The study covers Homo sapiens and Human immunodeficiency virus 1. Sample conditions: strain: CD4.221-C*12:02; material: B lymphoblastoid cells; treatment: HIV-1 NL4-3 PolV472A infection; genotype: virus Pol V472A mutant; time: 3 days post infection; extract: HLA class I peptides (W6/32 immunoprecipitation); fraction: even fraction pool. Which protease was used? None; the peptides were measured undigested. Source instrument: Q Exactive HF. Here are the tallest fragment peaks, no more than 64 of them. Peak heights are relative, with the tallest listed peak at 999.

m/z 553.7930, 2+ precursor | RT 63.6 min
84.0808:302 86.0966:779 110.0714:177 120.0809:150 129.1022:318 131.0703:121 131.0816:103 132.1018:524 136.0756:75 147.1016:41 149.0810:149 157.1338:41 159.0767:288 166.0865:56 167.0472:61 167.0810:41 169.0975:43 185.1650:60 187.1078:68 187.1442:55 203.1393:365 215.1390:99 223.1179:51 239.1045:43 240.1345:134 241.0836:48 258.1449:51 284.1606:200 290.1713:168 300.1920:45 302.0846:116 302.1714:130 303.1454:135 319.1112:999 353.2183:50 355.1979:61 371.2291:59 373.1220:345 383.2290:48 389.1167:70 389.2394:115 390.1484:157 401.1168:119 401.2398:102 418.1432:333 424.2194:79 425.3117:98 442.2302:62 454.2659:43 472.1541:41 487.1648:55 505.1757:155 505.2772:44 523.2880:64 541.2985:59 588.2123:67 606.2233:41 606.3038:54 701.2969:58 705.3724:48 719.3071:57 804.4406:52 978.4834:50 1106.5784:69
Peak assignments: {"imm K-NH3": 84.0808, "imm H": 110.0714, "imm F": 120.0809, "y(1)": 166.0865, "y(2)": 303.1454, "y(5)": 606.3038, "b(6)": 705.3724, "b(7)": 804.4406, "y(8)": 978.4834, "precursor": 1106.5784}
Interpretation: KSWVFGVHF - probable
Theoretical neutral mass: 1105.5709 Da | Precursor mass error: +0.5 ppm | Matched intensity: 13% | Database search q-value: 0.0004 | Species: Homo sapiens | Observed mass: 1105.571 Da | Order not fixed by the main ion series: S2-V4, F5-G6